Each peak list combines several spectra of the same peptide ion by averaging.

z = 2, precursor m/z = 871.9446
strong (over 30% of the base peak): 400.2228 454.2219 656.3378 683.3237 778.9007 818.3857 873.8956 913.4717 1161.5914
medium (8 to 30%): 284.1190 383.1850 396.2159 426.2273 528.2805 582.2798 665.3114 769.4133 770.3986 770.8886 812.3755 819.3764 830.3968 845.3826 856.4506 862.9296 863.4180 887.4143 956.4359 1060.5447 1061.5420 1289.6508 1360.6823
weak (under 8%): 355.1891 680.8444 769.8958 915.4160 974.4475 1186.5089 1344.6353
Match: DAPVAQTFGSLQQPQR
Confidence: secure
Other contenders: -
Modified residues: none; Cleavages seen: 12 of 15; Residues the ladder does not order: D1-A2, P14-R16
Peak labels: y3 at 400.2228, y4 at 528.2805, y5 at 656.3378, y6 at 769.4133, y7 at 856.4506, y8 at 913.4717, y9 at 1060.5447, y10 at 1161.5914, y11 at 1289.6508, y12 at 1360.6823, y12 2+ at 680.8444, y14 2+ at 778.9007, b3 at 284.1190, b4 at 383.1850, b5 at 454.2219, b6 at 582.2798, b7 at 683.3237, b8 at 830.3968, b9 at 887.4143, b10 at 974.4475, y14-H2O 2+ at 769.8958, y14-NH3 2+ at 770.3986, b7-H2O at 665.3114, b8-H2O at 812.3755, b10-H2O at 956.4359, a4 at 355.1891, a5 at 426.2273, parent-H2O 2+ at 862.9296, parent-NH3 2+ at 863.4180, PVAQ internal at 396.2159, y14-NH3 2+ isotope at 770.8886, y9 isotope at 1061.5420

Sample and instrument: Organism(s): Zea mays. MS/MS fragmentation: CID.